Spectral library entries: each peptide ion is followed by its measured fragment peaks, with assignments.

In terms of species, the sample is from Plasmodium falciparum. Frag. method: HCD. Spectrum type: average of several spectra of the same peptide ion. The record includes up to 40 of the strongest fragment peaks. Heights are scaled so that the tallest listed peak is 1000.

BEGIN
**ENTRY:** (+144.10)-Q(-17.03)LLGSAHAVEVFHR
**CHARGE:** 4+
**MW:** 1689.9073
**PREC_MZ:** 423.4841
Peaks
145.11; 55 whole tag
158.09; 67 y1-NH3
163.12; 1000
175.12; 292 y1
178.13; 88
209.10; 58 int. AH
212.12; 121
257.14; 55 int. FH-CO
268.11; 69
277.14; 74
278.12; 79
285.13; 241 int. FH
291.22; 333
291.68; 71
294.17; 126 y2-H2O
307.15; 196
312.18; 275 y2
335.15; 54
403.74; 303
406.18; 83
417.73; 223 b7++
420.24; 51
453.25; 115 b8++
459.25; 606 y3
507.29; 73
519.27; 58
535.29; 61
558.32; 283 y4
567.31; 154 b10++
596.31; 92 y11-H2O++
644.35; 132
669.35; 72 y5-H2O
669.41; 59 a6
672.35; 142
687.36; 339 y5
697.40; 162 b6
743.38; 83
786.43; 167 y6
857.46; 167 y7
971.50; 55
END
Confidence in the match: very high, 99%

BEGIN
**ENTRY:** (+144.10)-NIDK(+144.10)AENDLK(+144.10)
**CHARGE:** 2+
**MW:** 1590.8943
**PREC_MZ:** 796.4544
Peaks
145.11; 293 whole tag
145.11; 70
259.15; 85 b1
291.21; 353 y1
291.22; 90
372.24; 71 b2
404.30; 1000 y2
445.77; 70
487.26; 346 b3
519.32; 67 y3
553.33; 505 y7++
594.81; 259 b8++
610.84; 62 y8++
633.37; 147 y4
702.35; 132
724.40; 57
724.90; 65
759.46; 150 b4
762.41; 177 y5
786.95; 66
787.45; 211 precursor-H2O++
787.94; 255 precursor-NH3++
815.44; 75 y6-H2O
817.38; 61
830.49; 172 b5
833.45; 322 y6
960.54; 83
1044.51; 82
1073.58; 98 b7
1105.64; 384 y7
1171.58; 78 b8-NH3
1187.61; 69
1188.61; 958 b8
1220.67; 174 y8
1301.69; 110 b9
1319.70; 66
1333.76; 74 y9
1430.77; 81
1446.80; 56
1447.80; 662
END
Confidence in the match: very high, 99%

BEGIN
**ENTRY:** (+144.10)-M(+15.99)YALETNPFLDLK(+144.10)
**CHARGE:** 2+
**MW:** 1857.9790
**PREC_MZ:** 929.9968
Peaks
110.07; 223
127.09; 67
129.07; 61
136.08; 198 imm(Y)
145.11; 212 whole tag
167.08; 62
186.12; 62
212.10; 76 int. NP
227.10; 76
291.21; 796 y1
351.72; 110
392.26; 96
401.26; 65
402.25; 136
404.30; 1000 y2
428.27; 164
442.31; 62
455.21; 67 b2
462.25; 170 b3-CH4SO
473.24; 85 int. PFLD
499.31; 150
510.25; 80
513.35; 101
519.33; 302 y3
526.25; 265 b3
532.36; 82
575.33; 80 b4-CH4SO
586.85; 114
590.36; 344
632.41; 155 y4
636.37; 97
639.33; 137 b4
702.44; 105
704.38; 102 b5-CH4SO
737.43; 62
768.37; 109 b5
876.53; 319 y6
898.00; 102 precursor-CH4SO++
898.50; 136 precursor-CH4SO++ iso1
919.47; 70 b7-CH4SO
END
Confidence in the match: very high, 99%